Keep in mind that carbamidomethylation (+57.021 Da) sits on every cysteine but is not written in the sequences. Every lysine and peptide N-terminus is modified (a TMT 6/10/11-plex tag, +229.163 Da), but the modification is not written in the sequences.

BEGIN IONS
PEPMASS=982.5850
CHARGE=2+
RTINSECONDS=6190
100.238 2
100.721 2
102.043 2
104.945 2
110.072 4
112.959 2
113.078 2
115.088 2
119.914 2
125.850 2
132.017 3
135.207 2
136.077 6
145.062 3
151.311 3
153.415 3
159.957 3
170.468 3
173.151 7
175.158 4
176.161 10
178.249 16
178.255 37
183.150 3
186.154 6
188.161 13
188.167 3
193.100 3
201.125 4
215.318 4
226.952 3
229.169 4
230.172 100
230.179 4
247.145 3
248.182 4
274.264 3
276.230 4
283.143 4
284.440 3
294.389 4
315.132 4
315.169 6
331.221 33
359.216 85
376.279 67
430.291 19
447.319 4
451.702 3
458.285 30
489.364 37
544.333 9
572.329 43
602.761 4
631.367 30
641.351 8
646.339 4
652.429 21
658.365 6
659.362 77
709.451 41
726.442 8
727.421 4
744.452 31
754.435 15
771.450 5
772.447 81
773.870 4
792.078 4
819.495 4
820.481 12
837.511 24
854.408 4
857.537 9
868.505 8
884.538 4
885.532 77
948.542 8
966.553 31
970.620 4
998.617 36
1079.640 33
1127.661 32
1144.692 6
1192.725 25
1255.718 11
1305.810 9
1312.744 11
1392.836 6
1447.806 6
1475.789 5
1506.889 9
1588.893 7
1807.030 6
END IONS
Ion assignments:
136.077,immonium Y
201.125,SL internal
230.172,tag ion
315.132,EQG internal
315.169,NSL internal
331.221,a1
359.216,b1
376.279,y1
430.291,a2
458.285,b2
489.364,y2
544.333,a3
572.329,b3
631.367,a4
641.351,b4-H2O
652.429,y3
659.362,b4
709.451,y4
744.452,a5
754.435,b5-H2O
772.447,b5
820.481,y5-NH3
837.511,y5
857.537,a6
868.505,b6-NH3
885.532,b6
948.542,y6-H2O
966.553,y6
970.620,a7
998.617,b7
1079.640,y7
1127.661,b8
1192.725,y8
1255.718,b9
1305.810,y9
1312.744,b10
1392.836,y10
1506.889,y11
1588.893,b12
Match: EVNSLLLEQGYLK, probability 99%
Mods: only the fixed ones | Calculated monoisotopic mass: 1963.1396 Da | Precursor mass error: +8.1 ppm | Explained intensity: 81% | Bonds covered: 12 of 12 | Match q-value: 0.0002 | Protein match: Cobalamin (Vitamin B12) biosynthesis CbiG protein (Dhaf_1299, B8G237) | Measured neutral mass: 1963.155 Da | Stretches of unproven order: none

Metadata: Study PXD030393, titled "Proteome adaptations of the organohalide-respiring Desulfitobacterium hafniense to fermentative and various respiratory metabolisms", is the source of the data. This one is from Desulfitobacterium hafniense DCB-2. Recorded for this sample: strain: DCB-2; material: cells; extract: OFF-Gel peptide fraction; fraction: 02. The peptides come from proteins digested with trypsin. Fragment spectra were generated by HCD and measured on Orbitrap Fusion Lumos.